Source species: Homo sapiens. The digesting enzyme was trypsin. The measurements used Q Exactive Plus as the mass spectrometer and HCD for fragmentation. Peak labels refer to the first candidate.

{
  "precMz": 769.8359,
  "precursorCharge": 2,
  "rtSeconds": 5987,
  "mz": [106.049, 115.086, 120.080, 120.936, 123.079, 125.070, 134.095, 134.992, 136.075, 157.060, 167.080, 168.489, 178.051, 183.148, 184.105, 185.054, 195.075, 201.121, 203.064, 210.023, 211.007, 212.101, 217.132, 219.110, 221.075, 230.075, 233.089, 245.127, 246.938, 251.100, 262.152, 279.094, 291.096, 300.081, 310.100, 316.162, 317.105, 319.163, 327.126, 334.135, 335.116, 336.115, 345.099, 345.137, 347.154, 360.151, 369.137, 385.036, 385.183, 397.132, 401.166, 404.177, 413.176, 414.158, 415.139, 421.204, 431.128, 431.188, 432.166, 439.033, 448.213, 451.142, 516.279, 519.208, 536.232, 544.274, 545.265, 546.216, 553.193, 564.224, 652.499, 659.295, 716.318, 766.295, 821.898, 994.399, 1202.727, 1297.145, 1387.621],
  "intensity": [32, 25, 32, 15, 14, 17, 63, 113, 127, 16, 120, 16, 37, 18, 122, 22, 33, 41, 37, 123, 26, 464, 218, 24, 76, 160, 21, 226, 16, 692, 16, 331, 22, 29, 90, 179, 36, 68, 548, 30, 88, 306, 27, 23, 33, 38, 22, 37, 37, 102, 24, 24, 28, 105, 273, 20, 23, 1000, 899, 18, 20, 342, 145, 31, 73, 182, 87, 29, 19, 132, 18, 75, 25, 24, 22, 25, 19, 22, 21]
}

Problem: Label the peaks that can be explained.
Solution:
m/z 106.049: y1 +S
m/z 221.075: y2 +D
m/z 335.116: y3 +N
m/z 432.166: y4 +P
m/z 279.094: b2 +DY
m/z 336.115: b3 +G
m/z 451.142: b4 +D
m/z 564.224: b5 +L
m/z 994.399: b9
m/z 203.064: y2-H2O
m/z 317.105: y3-H2O
m/z 414.158: y4-H2O
m/z 415.139: y4-NH3
m/z 546.216: b5-H2O
m/z 251.100: a2
m/z 536.232: a5
m/z 184.105: int PN-CO
m/z 212.101: int PN
m/z 217.132: int PF-CO
m/z 219.110: int FA
m/z 230.075: int ND
m/z 245.127: int PF
m/z 316.162: int PFA
m/z 327.126: int PND
m/z 334.135: int FAD
m/z 431.188: int PFAD
m/z 544.274: int PFADI
m/z 120.080: Imm-F
m/z 136.075: Imm-Y

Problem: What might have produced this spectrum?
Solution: DYGDLPFADIPNDS (prob. 0.99)